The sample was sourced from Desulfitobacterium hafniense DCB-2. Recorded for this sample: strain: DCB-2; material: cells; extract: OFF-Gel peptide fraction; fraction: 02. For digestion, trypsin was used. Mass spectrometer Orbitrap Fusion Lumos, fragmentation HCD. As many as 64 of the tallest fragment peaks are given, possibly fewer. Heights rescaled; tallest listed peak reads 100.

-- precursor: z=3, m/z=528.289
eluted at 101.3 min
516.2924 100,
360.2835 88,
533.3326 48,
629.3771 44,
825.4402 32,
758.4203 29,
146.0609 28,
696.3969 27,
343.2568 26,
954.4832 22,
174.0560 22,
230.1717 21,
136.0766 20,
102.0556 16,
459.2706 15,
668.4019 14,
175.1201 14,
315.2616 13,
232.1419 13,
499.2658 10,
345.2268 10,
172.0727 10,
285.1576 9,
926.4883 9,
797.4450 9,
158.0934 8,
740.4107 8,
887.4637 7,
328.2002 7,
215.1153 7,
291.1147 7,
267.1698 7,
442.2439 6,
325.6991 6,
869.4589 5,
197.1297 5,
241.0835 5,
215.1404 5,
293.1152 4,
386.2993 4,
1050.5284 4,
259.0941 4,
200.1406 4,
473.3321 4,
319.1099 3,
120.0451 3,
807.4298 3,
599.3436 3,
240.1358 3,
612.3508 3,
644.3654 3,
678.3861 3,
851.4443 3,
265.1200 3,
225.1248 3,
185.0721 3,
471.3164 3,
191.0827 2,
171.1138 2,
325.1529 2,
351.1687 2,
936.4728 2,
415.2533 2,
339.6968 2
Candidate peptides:
1. (tmt)-IW(kyn)YEELGNLGR	0.90
Modifications: a TMT 6/10/11-plex tag on the N-terminus and oxidation to kynurenine on W2
Elemental formula: C69[13C]4H112N17[15N]O21
Cleavages seen: 10 of 10
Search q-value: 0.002
Source protein: Rubrerythrin (Dhaf_2235, B8FSQ7)
Position in protein: 273-283
Residues the ladder does not order: none
Labelled peaks: 175.1201: y1, 232.1419: y2, 345.2268: y3, 459.2706: y4, 516.2924: y5, 629.3771: y6, 758.4203: y7, 887.4637: y8, 1050.5284: y9, 343.2568: b1, 533.3326: b2, 696.3969: b3, 825.4402: b4, 954.4832: b5, 158.0934: y1-NH3, 215.1153: y2-NH3, 328.2002: y3-NH3, 442.2439: y4-NH3, 499.2658: y5-NH3, 612.3508: y6-NH3, 740.4107: y7-H2O, 869.4589: y8-H2O, 678.3861: b3-H2O, 807.4298: b4-H2O, 936.4728: b5-H2O, 315.2616: a1, 668.4019: a3, 797.4450: a4, 926.4883: a5, 171.1138: int. LG, 172.0727: int. GN, 241.0835: int. EE-H2O, 259.0941: int. EE, 265.1200: int. YE-CO, 285.1576: int. LGN, 293.1152: int. YE, 102.0556: immonium E, 136.0766: immonium Y, 230.1717: whole tag